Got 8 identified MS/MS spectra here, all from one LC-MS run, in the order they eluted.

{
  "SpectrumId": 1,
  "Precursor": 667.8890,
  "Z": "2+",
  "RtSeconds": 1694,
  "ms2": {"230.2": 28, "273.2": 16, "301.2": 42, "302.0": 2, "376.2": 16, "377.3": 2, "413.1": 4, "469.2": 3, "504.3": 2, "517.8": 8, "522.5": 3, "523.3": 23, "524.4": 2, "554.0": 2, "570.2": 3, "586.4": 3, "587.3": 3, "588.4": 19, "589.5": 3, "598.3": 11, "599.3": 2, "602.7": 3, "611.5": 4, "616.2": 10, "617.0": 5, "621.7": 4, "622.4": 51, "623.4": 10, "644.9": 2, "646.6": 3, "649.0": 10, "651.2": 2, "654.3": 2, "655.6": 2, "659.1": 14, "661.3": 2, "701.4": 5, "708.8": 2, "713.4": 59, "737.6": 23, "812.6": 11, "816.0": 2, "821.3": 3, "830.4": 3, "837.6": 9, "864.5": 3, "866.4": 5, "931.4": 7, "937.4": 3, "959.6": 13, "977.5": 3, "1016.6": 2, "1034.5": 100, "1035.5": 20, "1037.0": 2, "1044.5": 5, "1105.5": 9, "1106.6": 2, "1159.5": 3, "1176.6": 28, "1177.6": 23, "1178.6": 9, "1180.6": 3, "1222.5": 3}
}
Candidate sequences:
- [+229.1629]-APAEDVFK[+229.1629]: 0.99
Marked peaks: 273.2 -> a1 | 301.2 -> b1 | 376.2 -> y1 | 377.3 -> y1 M+1 | 517.8 -> y7++ | 523.3 -> y2 | 524.4 -> y2 M+1 | 598.3 -> b4 | 599.3 -> b4 M+1 | 622.4 -> y3 | 623.4 -> y3 M+1 | 659.1 -> parent-H2O++ | 713.4 -> b5 | 737.6 -> y4 | 812.6 -> b6 | 866.4 -> y5 | 937.4 -> y6 | 959.6 -> b7 | 1016.6 -> y7-H2O | 1034.5 -> y7 | 1035.5 -> y7 M+1

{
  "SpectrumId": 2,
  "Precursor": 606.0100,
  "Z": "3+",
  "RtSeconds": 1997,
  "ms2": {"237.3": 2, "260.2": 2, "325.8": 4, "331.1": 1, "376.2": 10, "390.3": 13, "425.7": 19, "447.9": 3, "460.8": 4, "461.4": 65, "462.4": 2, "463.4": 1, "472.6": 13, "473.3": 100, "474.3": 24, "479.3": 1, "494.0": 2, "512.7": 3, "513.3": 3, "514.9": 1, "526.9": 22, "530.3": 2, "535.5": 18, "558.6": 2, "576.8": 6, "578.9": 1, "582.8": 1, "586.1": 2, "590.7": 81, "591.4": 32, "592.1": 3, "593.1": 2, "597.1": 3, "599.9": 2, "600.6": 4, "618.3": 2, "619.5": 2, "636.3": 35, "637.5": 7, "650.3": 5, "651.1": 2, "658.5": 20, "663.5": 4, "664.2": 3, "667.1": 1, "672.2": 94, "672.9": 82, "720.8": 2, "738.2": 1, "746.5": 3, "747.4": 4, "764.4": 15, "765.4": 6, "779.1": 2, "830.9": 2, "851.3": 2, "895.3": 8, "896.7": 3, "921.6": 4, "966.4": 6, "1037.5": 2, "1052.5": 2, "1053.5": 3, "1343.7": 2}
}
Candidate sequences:
- [+229.1629]-GILHEAAMQYPK[+229.1629]: 0.99
Marked peaks: 325.8 -> b4++ | 376.2 -> y1 | 390.3 -> b5++ | 425.7 -> b6++ | 461.4 -> b7++ | 473.3 -> y2 | 474.3 -> y2 M+1 | 513.3 -> b3 | 526.9 -> b8++ | 590.7 -> b9++ | 599.9 -> parent-H2O+++ | 618.3 -> y3-H2O | 636.3 -> y3 | 637.5 -> y3 M+1 | 650.3 -> b4 | 651.1 -> b4 M+1 | 663.5 -> b10-H2O++ | 672.2 -> b10++ | 720.8 -> b11++ | 747.4 -> y4-NH3 | 764.4 -> y4 | 895.3 -> y5 | 921.6 -> b7 | 966.4 -> y6 | 1037.5 -> y7 | 1052.5 -> b8 | 1343.7 -> b10

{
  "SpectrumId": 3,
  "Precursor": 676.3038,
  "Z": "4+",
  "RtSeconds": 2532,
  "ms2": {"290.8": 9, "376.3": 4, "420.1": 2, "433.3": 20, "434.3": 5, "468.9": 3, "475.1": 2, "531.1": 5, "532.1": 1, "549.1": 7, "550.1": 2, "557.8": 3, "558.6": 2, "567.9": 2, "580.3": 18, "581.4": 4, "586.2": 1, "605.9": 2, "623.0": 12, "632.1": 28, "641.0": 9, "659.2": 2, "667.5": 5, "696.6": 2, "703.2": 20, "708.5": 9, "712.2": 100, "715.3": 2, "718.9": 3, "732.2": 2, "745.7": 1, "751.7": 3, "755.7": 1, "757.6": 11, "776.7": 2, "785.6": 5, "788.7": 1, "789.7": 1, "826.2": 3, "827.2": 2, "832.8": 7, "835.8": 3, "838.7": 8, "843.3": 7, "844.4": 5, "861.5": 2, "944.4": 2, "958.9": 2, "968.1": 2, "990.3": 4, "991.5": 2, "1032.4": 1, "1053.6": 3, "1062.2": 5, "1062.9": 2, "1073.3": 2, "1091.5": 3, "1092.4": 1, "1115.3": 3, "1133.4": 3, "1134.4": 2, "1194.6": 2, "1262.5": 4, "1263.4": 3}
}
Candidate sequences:
- [+42.0106]-M[+15.9949]ETEQPEETFPNTETNGEFGK[+229.1629]: 0.90
Marked peaks: 290.8 -> y3++ | 376.3 -> y1 | 433.3 -> y2 | 434.3 -> y2 M+1 | 531.1 -> b4-H2O | 532.1 -> b4-H2O M+1 | 549.1 -> b4 | 550.1 -> b4 M+1 | 580.3 -> y3 | 581.4 -> y3 M+1 | 641.0 -> b10++ | 659.2 -> b5-H2O | 703.2 -> y11-H2O++ or y11-NH3++ | 712.2 -> y11++ | 785.6 -> y12++ | 835.8 -> y13++ | 861.5 -> b14++ | 1062.2 -> b18++ | 1115.3 -> b9-H2O | 1133.4 -> b9 | 1134.4 -> b9 M+1 | 1262.5 -> b10-H2O | 1263.4 -> b10-H2O M+1

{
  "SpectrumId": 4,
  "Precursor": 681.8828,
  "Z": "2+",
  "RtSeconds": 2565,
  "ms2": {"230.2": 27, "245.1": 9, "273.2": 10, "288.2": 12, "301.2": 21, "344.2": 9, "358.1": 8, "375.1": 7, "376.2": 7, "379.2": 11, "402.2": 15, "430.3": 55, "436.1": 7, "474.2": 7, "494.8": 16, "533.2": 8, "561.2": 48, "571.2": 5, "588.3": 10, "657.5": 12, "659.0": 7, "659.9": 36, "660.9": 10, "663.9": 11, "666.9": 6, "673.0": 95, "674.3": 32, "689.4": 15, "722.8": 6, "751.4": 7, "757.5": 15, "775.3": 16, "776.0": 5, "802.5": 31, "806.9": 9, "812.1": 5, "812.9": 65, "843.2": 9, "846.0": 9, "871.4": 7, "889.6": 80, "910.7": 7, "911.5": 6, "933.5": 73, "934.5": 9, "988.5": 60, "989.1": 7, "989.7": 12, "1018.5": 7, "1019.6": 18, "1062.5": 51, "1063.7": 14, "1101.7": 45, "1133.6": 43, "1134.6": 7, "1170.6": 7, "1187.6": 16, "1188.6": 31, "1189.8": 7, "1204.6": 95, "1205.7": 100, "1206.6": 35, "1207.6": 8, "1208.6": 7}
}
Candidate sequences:
- [+229.1629]-AEMLTNVISR: 0.99
Marked peaks: 245.1 -> y2-NH3 | 273.2 -> a1 | 301.2 -> b1 | 358.1 -> y3-NH3 | 375.1 -> y3 | 402.2 -> a2 | 430.3 -> b2 | 474.2 -> y4 | 533.2 -> a3 | 561.2 -> b3 | 571.2 -> y5-NH3 | 588.3 -> y5 | 673.0 -> parent-H2O++ | 674.3 -> b4 | 689.4 -> y6 | 775.3 -> b5 | 802.5 -> y7 | 871.4 -> b6-H2O | 889.6 -> b6 | 933.5 -> y8 | 934.5 -> y8 M+1 | 988.5 -> b7 | 1062.5 -> y9 | 1101.7 -> b8 | 1170.6 -> b9-H2O | 1188.6 -> b9 | 1189.8 -> b9 M+1

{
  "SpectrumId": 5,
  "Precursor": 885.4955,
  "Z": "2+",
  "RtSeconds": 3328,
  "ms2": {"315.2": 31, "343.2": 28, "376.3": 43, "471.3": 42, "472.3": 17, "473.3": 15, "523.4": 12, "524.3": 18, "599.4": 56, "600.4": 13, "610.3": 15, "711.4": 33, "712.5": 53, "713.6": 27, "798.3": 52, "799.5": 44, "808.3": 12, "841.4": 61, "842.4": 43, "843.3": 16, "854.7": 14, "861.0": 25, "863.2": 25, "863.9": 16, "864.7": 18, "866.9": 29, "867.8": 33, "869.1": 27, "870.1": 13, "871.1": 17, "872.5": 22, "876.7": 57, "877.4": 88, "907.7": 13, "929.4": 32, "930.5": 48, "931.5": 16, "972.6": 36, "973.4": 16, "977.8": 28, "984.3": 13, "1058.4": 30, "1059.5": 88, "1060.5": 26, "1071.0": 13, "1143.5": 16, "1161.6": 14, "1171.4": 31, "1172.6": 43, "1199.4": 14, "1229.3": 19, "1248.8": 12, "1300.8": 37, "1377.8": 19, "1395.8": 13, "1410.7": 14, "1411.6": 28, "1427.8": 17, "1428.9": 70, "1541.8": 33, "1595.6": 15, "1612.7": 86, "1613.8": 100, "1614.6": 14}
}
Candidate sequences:
- [+229.1629]-IQQIEMSTSFK[+229.1629]: 0.99
Marked peaks: 315.2 -> a1 | 343.2 -> b1 | 376.3 -> y1 | 471.3 -> b2 | 472.3 -> b2 M+1 | 523.4 -> y2 | 599.4 -> b3 | 600.4 -> b3 M+1 | 610.3 -> y3 | 711.4 -> y4 | 712.5 -> b4 | 713.6 -> b4 M+1 | 798.3 -> y5 | 841.4 -> b5 | 876.7 -> parent-H2O++ | 877.4 -> parent-NH3++ | 929.4 -> y6 | 972.6 -> b6 | 973.4 -> b6 M+1 | 1058.4 -> y7 | 1059.5 -> b7 | 1060.5 -> b7 M+1 | 1143.5 -> b8-NH3 | 1171.4 -> y8 | 1410.7 -> y10-NH3 | 1427.8 -> y10

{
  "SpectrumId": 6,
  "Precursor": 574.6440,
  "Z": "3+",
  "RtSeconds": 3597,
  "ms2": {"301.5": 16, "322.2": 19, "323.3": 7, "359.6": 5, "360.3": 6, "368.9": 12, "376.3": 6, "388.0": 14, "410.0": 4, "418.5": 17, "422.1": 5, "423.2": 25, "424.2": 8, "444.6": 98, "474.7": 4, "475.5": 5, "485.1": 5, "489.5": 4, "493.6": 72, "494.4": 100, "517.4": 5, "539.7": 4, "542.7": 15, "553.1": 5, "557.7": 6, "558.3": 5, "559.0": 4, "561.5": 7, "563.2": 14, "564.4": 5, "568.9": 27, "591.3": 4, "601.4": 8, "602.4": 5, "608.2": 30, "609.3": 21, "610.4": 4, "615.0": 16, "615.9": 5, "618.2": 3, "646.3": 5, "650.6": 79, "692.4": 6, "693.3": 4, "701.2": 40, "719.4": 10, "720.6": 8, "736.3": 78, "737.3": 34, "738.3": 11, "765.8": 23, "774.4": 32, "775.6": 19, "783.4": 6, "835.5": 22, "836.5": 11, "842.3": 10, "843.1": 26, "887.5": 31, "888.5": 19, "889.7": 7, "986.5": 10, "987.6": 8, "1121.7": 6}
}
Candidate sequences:
- [+229.1629]-VGMEQLVQNATFR: 0.99
Marked peaks: 322.2 -> y2 | 368.9 -> y6++ | 418.5 -> y7++ | 423.2 -> y3 | 424.2 -> y3 M+1 | 444.6 -> b6++ | 474.7 -> y8++ | 493.6 -> b7++ | 517.4 -> b3 | 557.7 -> b8++ | 568.9 -> parent-H2O+++ | 591.3 -> y5-NH3 | 608.2 -> y5 | 615.0 -> b9++ | 646.3 -> b4 | 650.6 -> b10++ | 701.2 -> b11++ | 736.3 -> y6 | 737.3 -> y6 M+1 | 774.4 -> b5 or b12++ | 835.5 -> y7 | 836.5 -> y7 M+1 | 887.5 -> b6 | 888.5 -> b6 M+1 | 986.5 -> b7 | 987.6 -> b7 M+1

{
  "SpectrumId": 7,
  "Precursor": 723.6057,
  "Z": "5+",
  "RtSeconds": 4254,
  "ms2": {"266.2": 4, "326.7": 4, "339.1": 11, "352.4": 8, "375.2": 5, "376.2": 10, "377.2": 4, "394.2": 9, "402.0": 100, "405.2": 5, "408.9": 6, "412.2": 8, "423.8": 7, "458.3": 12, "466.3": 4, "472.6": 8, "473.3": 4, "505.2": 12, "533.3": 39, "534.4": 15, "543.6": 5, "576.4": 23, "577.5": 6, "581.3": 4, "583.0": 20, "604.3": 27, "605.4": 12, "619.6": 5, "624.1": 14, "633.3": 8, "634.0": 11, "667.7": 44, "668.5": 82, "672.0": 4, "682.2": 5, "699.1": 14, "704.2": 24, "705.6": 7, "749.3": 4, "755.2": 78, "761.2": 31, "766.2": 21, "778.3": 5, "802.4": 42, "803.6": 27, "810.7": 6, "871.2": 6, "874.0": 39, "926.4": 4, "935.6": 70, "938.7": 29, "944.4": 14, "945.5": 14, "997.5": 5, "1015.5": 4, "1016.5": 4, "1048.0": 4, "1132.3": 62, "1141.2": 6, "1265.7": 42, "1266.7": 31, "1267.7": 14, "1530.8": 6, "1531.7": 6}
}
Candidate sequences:
- [+229.1629]-DLPPPPPPPQPPAPIQPQSVPPPIQPEAEK[+229.1629]: 0.90
Marked peaks: 376.2 -> y1 | 377.2 -> y1 M+1 | 402.0 -> y5++ | 458.3 -> b2 | 505.2 -> y2 | 576.4 -> y3 | 577.5 -> y3 M+1 | 619.6 -> y9++ | 749.3 -> b5 | 761.2 -> y12++ | 766.2 -> b13++ | 802.4 -> y5 | 803.6 -> y5 M+1 | 871.2 -> b15++ | 874.0 -> y14++ | 1265.7 -> b10 | 1266.7 -> b10 M+1 | 1530.8 -> b13 | 1531.7 -> b13 M+1

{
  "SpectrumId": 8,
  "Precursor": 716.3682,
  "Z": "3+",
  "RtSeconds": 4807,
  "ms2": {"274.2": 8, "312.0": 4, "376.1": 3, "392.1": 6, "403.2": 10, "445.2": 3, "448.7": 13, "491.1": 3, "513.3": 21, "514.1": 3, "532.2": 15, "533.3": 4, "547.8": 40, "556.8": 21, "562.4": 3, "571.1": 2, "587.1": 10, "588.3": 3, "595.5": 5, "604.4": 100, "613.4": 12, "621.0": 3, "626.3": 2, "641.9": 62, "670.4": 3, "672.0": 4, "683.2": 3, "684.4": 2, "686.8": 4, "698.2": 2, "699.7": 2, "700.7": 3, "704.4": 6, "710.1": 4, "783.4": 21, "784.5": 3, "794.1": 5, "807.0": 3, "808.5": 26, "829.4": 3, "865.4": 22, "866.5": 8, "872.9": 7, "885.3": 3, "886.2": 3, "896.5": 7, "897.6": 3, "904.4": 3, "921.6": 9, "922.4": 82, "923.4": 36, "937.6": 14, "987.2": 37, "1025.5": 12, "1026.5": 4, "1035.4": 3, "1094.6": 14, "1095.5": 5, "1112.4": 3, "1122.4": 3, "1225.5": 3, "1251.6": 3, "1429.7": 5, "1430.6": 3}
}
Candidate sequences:
- [+229.1629]-DNQPVLESLGFWEEVR: 0.99
Marked peaks: 274.2 -> y2 | 403.2 -> y3 | 448.7 -> b6++ | 513.3 -> b7++ | 532.2 -> y4 | 533.3 -> y4 M+1 | 547.8 -> b8-H2O++ | 556.8 -> b8++ | 587.1 -> b3 | 588.3 -> b3 M+1 | 604.4 -> b9-H2O++ | 613.4 -> b9++ | 626.3 -> y10++ | 641.9 -> b10++ | 783.4 -> b5 | 784.5 -> b5 M+1 | 808.5 -> b12++ | 865.4 -> y6 | 866.5 -> y6 M+1 | 872.9 -> b13++ | 896.5 -> b6 | 897.6 -> b6 M+1 | 904.4 -> y7-H2O | 922.4 -> y7 | 923.4 -> y7 M+1 | 937.6 -> b14++ | 987.2 -> b15++ | 1025.5 -> b7 | 1026.5 -> b7 M+1 | 1035.4 -> y8 | 1094.6 -> b8-H2O | 1112.4 -> b8 | 1122.4 -> y9 | 1225.5 -> b9 | 1251.6 -> y10 | 1429.7 -> b11 | 1430.6 -> b11 M+1

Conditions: The sample derives from Homo sapiens. The sample: material: nuclear lysate; extract: streptavidin enrichment of biotin-tagged chromatin proteins. The proteins underwent trypsin digestion. Instrument and fragmentation method: LTQ Orbitrap, CID. Expect fragment mass errors of up to 0.5 m/z.